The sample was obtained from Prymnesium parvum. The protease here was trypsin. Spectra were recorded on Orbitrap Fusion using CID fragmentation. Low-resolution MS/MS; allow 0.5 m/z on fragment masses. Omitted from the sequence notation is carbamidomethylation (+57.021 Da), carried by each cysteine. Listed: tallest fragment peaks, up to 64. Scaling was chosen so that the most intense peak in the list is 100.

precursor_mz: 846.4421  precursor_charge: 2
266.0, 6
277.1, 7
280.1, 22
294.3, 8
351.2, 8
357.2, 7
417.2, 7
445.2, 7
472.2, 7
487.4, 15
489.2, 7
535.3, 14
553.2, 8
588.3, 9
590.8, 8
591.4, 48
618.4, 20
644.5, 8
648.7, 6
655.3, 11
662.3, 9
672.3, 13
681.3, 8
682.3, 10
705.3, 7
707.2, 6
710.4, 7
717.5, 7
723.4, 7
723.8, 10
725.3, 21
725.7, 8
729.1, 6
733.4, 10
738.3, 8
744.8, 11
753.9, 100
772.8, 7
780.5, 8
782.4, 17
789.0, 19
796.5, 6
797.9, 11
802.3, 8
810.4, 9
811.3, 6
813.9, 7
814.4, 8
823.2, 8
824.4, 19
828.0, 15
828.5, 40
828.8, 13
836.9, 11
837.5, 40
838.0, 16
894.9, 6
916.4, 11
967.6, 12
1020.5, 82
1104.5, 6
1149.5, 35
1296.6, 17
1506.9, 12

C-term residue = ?
Proline, P.

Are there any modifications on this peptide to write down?
No modification to report.

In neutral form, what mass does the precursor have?
The m/z less the proton mass (1.00728), all multiplied by 2, is 1690.870 Da.

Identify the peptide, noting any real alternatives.
NAPLFEPVVHSTQRP - 99%

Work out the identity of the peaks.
[(753.9, "y13++"), (1020.5, "y9+"), (837.5, "prec-H2O++"), (1149.5, "y10+"), (725.3, "y6+"), (789.0, "b14++"), (824.4, "y7+"), (1296.6, "y11+"), (672.3, "b6+"), (1506.9, "y13+"), (967.6, "b9+"), (744.8, "y13-H2O++"), (655.3, "b6-NH3+"), (588.3, "y5+"), (705.3, "y12++"), (1104.5, "b10+"), (266.0, "b3-NH3+")]

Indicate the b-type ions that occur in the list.
b6, b9, b10 and b14.

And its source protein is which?
EGF-like domain-containing protein (AB1Y20_015104, A0AB34JZT0), residues 413 to 427.